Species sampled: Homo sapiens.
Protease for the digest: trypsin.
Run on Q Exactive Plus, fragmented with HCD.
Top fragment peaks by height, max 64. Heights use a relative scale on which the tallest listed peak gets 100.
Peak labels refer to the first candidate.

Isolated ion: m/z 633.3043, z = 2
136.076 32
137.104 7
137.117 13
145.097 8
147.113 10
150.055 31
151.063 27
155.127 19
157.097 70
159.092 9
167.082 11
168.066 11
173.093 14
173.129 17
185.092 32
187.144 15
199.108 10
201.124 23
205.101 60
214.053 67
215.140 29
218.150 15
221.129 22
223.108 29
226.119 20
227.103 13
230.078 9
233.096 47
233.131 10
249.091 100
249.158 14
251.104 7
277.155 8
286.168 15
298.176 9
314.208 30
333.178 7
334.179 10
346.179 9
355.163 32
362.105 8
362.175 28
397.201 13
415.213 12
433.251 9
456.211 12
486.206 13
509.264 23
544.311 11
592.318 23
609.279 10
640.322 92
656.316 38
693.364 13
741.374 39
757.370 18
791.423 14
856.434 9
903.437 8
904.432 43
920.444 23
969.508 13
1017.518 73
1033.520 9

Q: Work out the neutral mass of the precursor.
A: 1264.594 Da. Working: subtract the proton mass 1.00728 from the m/z, then multiply by 2.

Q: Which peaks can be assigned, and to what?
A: b2 = 249.09, y5 = 640.32, y8 = 1017.52, y7 = 904.43, y6 = 741.37, b2-CH4SO = 185.09, internal PQE = 355.16, Imm-Y = 136.08, b3 = 362.18, y8++ = 509.26, y1 = 155.13, y2 = 286.17, y1-H2O = 137.12, internal PQEM = 486.21, y3-H2O = 397.20, y3 = 415.21, internal TPQE = 456.21, a3 = 334.18, b3-CH4SO = 298.18

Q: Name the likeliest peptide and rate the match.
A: {"TM[+15.9949]LYTPQEMK[+8.0142]": "almost certain, 99%"}

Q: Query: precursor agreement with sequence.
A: The theoretical value, m/z 633.3034, yields a relative error of +1.4 ppm.